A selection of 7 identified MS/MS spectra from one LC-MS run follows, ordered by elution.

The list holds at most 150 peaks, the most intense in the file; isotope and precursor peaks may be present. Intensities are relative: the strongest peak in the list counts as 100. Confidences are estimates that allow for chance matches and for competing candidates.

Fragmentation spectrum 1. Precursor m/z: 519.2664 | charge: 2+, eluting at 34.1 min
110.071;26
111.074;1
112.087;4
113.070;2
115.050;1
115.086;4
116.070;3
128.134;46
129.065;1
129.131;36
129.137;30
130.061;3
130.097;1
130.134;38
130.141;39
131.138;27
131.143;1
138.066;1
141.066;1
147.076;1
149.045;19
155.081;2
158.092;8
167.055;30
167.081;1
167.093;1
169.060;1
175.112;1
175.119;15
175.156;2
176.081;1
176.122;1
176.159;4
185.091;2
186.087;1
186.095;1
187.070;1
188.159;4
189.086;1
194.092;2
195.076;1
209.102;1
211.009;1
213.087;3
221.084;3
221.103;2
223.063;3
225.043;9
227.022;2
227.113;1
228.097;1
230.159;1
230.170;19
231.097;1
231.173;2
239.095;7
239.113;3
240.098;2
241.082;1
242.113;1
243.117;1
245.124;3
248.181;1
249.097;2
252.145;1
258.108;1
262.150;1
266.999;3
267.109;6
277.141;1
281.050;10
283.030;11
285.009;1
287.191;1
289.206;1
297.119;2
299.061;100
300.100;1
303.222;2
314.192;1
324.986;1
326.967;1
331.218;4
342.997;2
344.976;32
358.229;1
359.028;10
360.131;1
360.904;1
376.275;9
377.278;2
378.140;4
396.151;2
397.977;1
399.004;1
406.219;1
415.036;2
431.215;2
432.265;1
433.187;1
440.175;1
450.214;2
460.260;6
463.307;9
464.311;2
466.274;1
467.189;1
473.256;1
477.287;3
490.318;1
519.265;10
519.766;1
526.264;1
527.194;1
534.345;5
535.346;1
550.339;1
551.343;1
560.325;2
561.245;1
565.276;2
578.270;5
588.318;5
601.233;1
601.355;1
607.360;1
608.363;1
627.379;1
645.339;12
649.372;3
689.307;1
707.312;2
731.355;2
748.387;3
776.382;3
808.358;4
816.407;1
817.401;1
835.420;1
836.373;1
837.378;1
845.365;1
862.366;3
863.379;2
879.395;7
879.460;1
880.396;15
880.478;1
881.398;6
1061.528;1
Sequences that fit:
  [TMT6plex]-TEQGMSR, 0.90
Peak labels: 112.09 R-NH3 immonium, 128.13 reporter, 129.13 reporter, 129.14 reporter, 130.13 reporter, 130.14 reporter, 131.14 reporter, 131.14 reporter, 158.09 y1-NH3, 175.12 y1, 176.12 y1 13C, 230.17 tag ion, 231.17 tag ion 13C, 245.12 y2-NH3, 262.15 y2, 303.22 a1, 331.22 b1, 432.27 a2, 433.19 y4-NH3, 450.21 y4, 460.26 b2, 519.27 p 2+, 519.77 p 2+ 13C, 560.33 a3, 561.25 y5-NH3, 578.27 y5, 588.32 b3, 645.34 b4, 689.31 y6-H2O, 707.31 y6, 748.39 a5, 776.38 b5

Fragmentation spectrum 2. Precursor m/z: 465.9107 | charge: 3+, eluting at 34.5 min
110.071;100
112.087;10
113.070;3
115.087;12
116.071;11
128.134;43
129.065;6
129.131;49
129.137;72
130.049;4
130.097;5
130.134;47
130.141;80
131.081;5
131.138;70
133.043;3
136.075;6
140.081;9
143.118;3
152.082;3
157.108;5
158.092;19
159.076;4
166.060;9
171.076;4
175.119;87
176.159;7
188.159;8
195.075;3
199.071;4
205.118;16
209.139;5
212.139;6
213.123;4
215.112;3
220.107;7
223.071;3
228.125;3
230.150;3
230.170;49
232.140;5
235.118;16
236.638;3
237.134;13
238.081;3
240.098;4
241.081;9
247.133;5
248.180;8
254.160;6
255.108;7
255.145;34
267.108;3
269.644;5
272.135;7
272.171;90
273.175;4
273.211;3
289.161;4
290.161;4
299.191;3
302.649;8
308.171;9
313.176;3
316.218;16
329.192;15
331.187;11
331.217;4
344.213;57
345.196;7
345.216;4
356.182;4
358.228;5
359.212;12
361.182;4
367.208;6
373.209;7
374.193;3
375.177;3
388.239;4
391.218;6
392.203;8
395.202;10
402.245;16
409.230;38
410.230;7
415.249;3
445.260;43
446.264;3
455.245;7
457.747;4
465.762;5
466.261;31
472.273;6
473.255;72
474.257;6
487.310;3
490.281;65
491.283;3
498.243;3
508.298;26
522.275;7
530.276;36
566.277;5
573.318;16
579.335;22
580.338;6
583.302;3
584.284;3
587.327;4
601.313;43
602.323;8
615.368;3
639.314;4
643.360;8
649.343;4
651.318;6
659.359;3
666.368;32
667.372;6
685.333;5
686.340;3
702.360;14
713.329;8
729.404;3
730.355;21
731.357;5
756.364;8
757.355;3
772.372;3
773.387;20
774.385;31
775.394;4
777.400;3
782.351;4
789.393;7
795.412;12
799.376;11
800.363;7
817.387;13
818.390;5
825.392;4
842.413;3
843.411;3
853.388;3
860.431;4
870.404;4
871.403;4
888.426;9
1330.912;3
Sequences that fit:
  [TMT6plex]-NEQESAVHPR, 0.99
Peak labels: 110.07 H immonium, 112.09 R-NH3 immonium, 128.13 reporter, 129.13 reporter, 129.14 reporter, 130.13 reporter, 130.14 reporter, 131.08 internal SA-CO, 131.14 reporter, 157.11 y1-H2O, 158.09 y1-NH3, 159.08 internal SA, 175.12 y1, 205.12 y3 2+, 209.14 internal VH-CO, 230.17 tag ion, 235.12 internal HP, 237.13 internal VH, 254.16 y2-H2O, 255.15 y2-NH3, 272.17 y2, 273.18 y2 13C, 308.17 internal AVH, 316.22 a1, 344.21 b1, 345.22 b1 13C, 391.22 y3-H2O, 392.20 y3-NH3, 395.20 internal SAVH, 409.23 y3, 410.23 y3 13C, 445.26 a2, 446.26 a2 13C, 455.25 b2-H2O, 473.26 b2, 474.26 b2 13C, 508.30 y4, 573.32 a3, 579.34 y5, 580.34 y5 13C, 583.30 b3-H2O, 584.28 b3-NH3, 601.31 b3, 649.34 y6-NH3, 666.37 y6, 667.37 y6 13C, 702.36 a4, 713.33 b4-NH3, 730.36 b4, 731.36 b4 13C, 777.40 y7-H2O, 789.39 a5, 795.41 y7, 799.38 b5-H2O, 800.36 b5-NH3, 817.39 b5, 818.39 b5 13C, 860.43 a6, 871.40 b6-NH3, 888.43 b6

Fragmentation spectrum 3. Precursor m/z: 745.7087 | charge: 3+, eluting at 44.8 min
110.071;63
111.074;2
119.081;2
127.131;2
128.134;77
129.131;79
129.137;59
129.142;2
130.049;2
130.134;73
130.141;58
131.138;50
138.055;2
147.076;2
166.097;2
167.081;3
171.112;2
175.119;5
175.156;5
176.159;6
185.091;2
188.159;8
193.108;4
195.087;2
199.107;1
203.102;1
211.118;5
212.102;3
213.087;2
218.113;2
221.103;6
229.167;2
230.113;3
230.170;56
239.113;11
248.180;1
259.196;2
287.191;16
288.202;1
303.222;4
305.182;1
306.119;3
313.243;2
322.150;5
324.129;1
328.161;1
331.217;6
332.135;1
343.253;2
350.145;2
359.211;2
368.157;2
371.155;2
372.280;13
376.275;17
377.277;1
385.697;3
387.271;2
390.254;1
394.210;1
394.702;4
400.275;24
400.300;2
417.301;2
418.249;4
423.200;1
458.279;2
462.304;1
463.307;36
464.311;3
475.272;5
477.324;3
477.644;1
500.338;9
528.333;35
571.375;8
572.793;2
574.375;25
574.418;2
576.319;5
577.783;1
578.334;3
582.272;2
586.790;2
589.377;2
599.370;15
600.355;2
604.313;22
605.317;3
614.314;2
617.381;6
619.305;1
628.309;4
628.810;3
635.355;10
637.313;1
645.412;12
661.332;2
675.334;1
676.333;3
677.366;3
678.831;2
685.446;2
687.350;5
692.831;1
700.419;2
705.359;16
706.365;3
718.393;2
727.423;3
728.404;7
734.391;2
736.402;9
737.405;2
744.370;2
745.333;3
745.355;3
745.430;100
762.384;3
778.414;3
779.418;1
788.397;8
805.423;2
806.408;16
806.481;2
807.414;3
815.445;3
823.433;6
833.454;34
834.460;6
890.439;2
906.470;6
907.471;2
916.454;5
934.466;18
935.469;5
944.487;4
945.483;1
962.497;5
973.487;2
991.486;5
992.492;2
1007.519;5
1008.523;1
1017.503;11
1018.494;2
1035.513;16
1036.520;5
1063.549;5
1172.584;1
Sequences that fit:
  [TMT6plex]-TSGETTQTHTEPTGDSK[TMT6plex], 0.99
Peak labels: 110.07 H immonium, 111.07 H immonium 13C, 127.13 reporter, 128.13 reporter, 129.13 reporter, 129.14 reporter, 129.14 reporter, 130.13 reporter, 130.14 reporter, 131.14 reporter, 171.11 internal PT-CO, 185.09 internal TT-H2O, 199.11 internal PT, 203.10 internal TT, 211.12 internal TH-CO, 212.10 internal TQ-H2O, 221.10 internal TH-H2O, 230.11 internal TQ, 230.17 tag ion, 239.11 internal TH, 303.22 a1, 331.22 b1, 350.15 internal HTE-H2O, 368.16 internal HTE, 371.16 internal PTGD, 376.28 y1, 377.28 y1 13C, 390.25 a2, 418.25 b2, 463.31 y2, 464.31 y2 13C, 475.27 b3, 576.32 a4, 577.78 b9-H2O 2+, 578.33 y3, 586.79 b9 2+, 604.31 b4, 605.32 b4 13C, 628.31 b10-H2O 2+, 628.81 b10-H2O 2+ 13C, 635.36 y4, 637.31 b10 2+, 677.37 a5, 687.35 b5-H2O, 692.83 b11-H2O 2+, 705.36 b5, 706.37 b5 13C, 718.39 y5-H2O, 736.40 y5, 737.41 y5 13C, 778.41 a6, 779.42 a6 13C, 788.40 b6-H2O, 806.41 b6, 807.41 b6 13C, 815.45 y6-H2O, 833.45 y6, 834.46 y6 13C, 906.47 a7, 907.47 a7 13C, 916.45 b7-H2O, 934.47 b7, 935.47 b7 13C, 944.49 y7-H2O, 945.48 y7-H2O 13C, 962.50 y7, 1007.52 a8, 1008.52 a8 13C, 1017.50 b8-H2O, 1035.51 b8, 1036.52 b8 13C, 1063.55 y8

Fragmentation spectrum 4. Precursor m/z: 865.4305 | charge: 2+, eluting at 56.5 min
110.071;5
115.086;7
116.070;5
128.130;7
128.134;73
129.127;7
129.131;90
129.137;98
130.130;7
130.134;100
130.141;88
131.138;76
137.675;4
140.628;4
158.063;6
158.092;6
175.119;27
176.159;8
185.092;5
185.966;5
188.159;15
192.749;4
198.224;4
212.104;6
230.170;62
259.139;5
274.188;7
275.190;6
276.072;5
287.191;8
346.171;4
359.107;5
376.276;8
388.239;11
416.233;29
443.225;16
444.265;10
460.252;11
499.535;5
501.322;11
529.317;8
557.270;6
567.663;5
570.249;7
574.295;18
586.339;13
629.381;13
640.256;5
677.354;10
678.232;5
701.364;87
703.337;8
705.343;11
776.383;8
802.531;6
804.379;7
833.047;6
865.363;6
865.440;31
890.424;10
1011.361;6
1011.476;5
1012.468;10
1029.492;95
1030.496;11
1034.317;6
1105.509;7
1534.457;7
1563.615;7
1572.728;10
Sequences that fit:
  [TMT6plex]-GEIGDPQTENPSTR, 0.99
Peak labels: 128.13 reporter, 128.13 reporter, 129.13 reporter, 129.13 reporter, 129.14 reporter, 130.13 reporter, 130.13 reporter, 130.14 reporter, 131.14 reporter, 158.09 y1-NH3, 175.12 y1, 185.09 internal PS, 212.10 internal NP, 230.17 tag ion, 259.14 y2-NH3, 287.19 b1, 346.17 y3-NH3, 388.24 a2, 416.23 b2, 443.23 y4-NH3, 460.25 y4, 501.32 a3, 529.32 b3, 557.27 y5-NH3, 570.25 internal PQTEN, 574.30 y5, 586.34 b4, 701.36 b5, 703.34 y6, 804.38 y7, 1011.48 y9-H2O, 1012.47 y9-NH3, 1029.49 y9, 1030.50 y9 13C

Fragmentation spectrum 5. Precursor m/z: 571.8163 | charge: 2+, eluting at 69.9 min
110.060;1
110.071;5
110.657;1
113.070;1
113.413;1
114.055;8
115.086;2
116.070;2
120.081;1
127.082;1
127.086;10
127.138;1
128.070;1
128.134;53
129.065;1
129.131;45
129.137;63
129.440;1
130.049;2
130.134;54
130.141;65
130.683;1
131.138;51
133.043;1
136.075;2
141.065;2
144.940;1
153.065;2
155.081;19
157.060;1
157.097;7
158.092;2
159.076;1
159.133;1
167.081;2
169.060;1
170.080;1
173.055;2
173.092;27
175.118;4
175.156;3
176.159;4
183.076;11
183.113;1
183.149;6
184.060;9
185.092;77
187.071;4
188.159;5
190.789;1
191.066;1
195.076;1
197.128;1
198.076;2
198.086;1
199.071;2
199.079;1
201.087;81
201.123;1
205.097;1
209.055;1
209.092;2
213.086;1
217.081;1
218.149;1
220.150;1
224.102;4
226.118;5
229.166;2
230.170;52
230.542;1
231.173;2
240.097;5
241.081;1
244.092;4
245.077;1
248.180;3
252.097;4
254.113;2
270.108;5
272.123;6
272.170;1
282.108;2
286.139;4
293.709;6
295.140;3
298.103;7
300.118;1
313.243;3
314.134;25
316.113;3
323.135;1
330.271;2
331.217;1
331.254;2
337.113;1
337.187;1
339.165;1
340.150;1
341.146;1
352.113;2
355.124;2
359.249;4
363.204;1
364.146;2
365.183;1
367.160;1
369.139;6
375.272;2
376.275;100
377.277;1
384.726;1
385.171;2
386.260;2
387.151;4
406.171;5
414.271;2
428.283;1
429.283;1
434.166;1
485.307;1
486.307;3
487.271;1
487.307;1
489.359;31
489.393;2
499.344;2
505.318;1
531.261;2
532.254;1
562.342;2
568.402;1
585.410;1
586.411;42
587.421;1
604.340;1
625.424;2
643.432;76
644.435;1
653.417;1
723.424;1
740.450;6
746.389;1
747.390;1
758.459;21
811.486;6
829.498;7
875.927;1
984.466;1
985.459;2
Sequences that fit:
  [Acetyl]-AAEADGPLK[TMT6plex], 0.99
Peak labels: 114.06 b1, 127.09 internal GP-CO, 127.14 reporter, 128.13 reporter, 129.13 reporter, 129.14 reporter, 130.13 reporter, 130.14 reporter, 131.14 reporter, 155.08 internal GP, 157.10 a2, 159.08 internal AD-CO, 167.08 b2-H2O, 173.06 internal DG, 173.09 internal AE-CO, 183.08 internal AE-H2O, 185.09 b2, 187.07 internal AD, 201.09 internal AE, 230.17 tag ion, 231.17 tag ion 13C, 244.09 internal ADG, 254.11 internal AEA-H2O, 270.11 internal DGP, 272.12 internal AEA, 286.14 a3, 298.10 internal EAD-H2O, 314.13 b3, 316.11 internal EAD, 341.15 internal ADGP, 359.25 y1-NH3, 367.16 b4-H2O, 376.28 y1, 377.28 y1 13C, 385.17 b4, 387.15 internal AEAD, 489.36 y2, 568.40 y3-H2O, 586.41 y3, 625.42 y4-H2O, 643.43 y4, 644.44 y4 13C, 740.45 y5-H2O, 758.46 y5, 811.49 y6-H2O, 829.50 y6

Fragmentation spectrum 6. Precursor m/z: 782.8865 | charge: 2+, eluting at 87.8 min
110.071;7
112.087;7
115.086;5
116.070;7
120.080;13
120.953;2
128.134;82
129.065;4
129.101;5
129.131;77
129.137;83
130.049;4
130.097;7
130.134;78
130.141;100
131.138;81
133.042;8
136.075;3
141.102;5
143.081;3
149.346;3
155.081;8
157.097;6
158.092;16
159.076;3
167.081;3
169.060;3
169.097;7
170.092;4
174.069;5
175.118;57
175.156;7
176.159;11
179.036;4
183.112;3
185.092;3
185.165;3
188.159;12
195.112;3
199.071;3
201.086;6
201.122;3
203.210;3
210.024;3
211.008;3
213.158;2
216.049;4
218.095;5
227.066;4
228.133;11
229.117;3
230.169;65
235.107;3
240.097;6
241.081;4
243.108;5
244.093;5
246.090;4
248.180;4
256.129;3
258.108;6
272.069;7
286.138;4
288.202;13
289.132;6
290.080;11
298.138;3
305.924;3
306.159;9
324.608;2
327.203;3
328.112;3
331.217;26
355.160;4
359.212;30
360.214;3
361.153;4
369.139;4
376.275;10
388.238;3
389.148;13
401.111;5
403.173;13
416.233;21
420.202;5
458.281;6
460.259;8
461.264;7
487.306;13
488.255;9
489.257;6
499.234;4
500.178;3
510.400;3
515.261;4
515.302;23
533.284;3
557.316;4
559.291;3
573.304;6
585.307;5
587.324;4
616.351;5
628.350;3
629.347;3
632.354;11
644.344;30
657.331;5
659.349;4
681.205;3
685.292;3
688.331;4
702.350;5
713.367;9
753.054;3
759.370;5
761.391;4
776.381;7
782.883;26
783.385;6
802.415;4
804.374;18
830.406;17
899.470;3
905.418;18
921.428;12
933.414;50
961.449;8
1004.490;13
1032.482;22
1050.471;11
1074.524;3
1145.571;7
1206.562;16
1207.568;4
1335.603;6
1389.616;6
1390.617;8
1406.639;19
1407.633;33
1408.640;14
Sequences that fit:
  [TMT6plex]-EGVEC[Carbamidomethyl]EVINMR, 0.99
Peak labels: 112.09 R-NH3 immonium, 128.13 reporter, 129.10 internal GV-CO, 129.13 reporter, 129.14 reporter, 130.13 reporter, 130.14 reporter, 131.14 reporter, 133.04 C(cam) immonium, 157.10 internal GV, 158.09 y1-NH3, 175.12 y1, 185.17 internal VI-CO, 201.12 internal VE-CO, 213.16 internal VI, 218.10 internal NM-CO, 228.13 internal IN, 229.12 internal VE, 230.17 tag ion, 246.09 internal NM, 272.07 internal EC[Carbamidomethyl]-H2O, 286.14 internal GVE, 289.13 y2-NH3, 290.08 internal EC[Carbamidomethyl], 306.16 y2, 327.20 internal VIN, 331.22 a1, 359.21 b1, 360.21 b1 13C, 388.24 a2, 389.15 internal VEC[Carbamidomethyl], 403.17 y3-NH3, 416.23 b2, 420.20 y3, 487.31 a3, 515.30 b3, 533.28 y4, 616.35 a4, 632.35 y5, 644.34 b4, 761.39 y6, 776.38 a5, 782.88 p 2+, 783.39 p 2+ 13C, 804.37 b5, 905.42 a6, 921.43 y7, 933.41 b6, 1004.49 a7, 1032.48 b7, 1050.47 y8, 1145.57 b8, 1206.56 y10, 1207.57 y10 13C

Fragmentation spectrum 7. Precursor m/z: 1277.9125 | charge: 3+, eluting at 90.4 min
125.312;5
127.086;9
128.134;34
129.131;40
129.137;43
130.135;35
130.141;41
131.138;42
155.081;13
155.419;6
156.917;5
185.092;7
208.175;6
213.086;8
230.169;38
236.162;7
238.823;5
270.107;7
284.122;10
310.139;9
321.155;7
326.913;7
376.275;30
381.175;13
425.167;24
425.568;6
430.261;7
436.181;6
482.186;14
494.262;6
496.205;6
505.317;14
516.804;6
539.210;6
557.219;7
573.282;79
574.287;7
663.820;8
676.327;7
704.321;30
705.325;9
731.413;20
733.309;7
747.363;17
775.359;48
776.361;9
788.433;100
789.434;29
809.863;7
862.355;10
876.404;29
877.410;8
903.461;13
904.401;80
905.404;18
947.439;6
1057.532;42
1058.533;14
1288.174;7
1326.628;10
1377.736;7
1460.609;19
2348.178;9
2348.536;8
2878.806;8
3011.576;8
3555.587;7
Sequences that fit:
  [TMT6plex]-GGGGDMAEPSEAGDAPPDDGPPGELGPDGPDGPEEK[TMT6plex], 0.90
Peak labels: 127.09 internal GP-CO, 128.13 reporter, 129.13 reporter, 129.14 reporter, 130.14 reporter, 130.14 reporter, 131.14 reporter, 155.08 internal GP, 185.09 internal PS, 213.09 internal PD, 230.17 tag ion, 270.11 internal DGP, 284.12 internal DAP, 310.14 internal PPD, 376.28 y1, 381.18 internal DAPP, 425.17 internal PPDD, 482.19 internal PPDDG, 494.26 internal PPGEL, 496.21 internal PDGPE, 505.32 y2, 539.21 internal PDGPDG, 557.22 internal PSEAGD, 573.28 b5, 574.29 b5 13C, 663.82 y11 2+, 676.33 a6, 704.32 b6, 705.33 b6 13C, 731.41 y4, 747.36 a7, 775.36 b7, 776.36 b7 13C, 788.43 y5, 789.43 y5 13C, 876.40 a8, 877.41 a8 13C, 903.46 y6, 904.40 b8, 905.40 b8 13C, 1057.53 y8, 1058.53 y8 13C, 1326.63 y11, 1460.61 b14

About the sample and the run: The sample analysed here came from Homo sapiens. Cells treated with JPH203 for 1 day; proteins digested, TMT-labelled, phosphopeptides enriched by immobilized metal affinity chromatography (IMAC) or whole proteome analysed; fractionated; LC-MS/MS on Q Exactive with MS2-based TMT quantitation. Sample conditions: strain: KKU-213; material: biliary tract cancer cells; extract: whole proteome. The enzyme used for digestion was trypsin. Spectra from Q Exactive.